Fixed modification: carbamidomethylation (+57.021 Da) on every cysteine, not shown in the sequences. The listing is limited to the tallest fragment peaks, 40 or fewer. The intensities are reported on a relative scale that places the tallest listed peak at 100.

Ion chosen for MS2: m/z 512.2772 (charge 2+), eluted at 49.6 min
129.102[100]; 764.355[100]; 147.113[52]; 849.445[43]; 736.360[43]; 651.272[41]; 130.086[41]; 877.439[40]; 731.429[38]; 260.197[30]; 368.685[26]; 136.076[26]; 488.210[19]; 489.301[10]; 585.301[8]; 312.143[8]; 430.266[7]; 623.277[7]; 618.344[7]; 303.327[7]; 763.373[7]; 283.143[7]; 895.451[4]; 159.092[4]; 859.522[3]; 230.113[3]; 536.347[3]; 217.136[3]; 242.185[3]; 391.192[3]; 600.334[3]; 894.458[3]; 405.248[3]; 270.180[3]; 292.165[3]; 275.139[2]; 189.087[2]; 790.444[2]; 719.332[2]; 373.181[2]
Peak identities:
| m/z | ion |
|---|---|
| 147.11 | y1 |
| 260.20 | y2 |
| 536.35 | y4 |
| 373.18 | b3 |
| 488.21 | b4 |
| 651.27 | b5 |
| 764.36 | b6 |
| 877.44 | b7 |
| 129.10 | y1-H2O |
| 130.09 | y1-NH3 |
| 242.19 | y2-H2O |
| 790.44 | y6-NH3 |
| 189.09 | a2 |
| 623.28 | a5 |
| 736.36 | a6 |
| 849.45 | a7 |
| 136.08 | Y immonium |
Peptide: SERDYLLK
Posterior probability: 99%
Modifications: none
Precursor error: +0.2 ppm
Matched intensity: 77%
Backbone bonds with an ion: 5 of 7
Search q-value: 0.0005
Protein: Polyribonucleotide nucleotidyltransferase (NAMH_0858, B9L9F3)
Residues: 294-301

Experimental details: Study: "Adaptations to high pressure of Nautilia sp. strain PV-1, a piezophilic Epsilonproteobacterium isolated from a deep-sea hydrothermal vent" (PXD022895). The sample was sourced from Nautilia sp. PV-1. Cells lysed in Laemmli buffer with sonication and urea, SDS-PAGE gel bands trypsin-digested, peptides desalted on a precolumn and separated on a 75 µm nano column; label-free spectral counting on Q Exactive HF with nanoelectrospray. Recorded for this sample: strain: PV-1; material: cells; genome: NZ_CP026530. Proteins were cut into peptides with trypsin. The spectra were recorded on Q Exactive HF.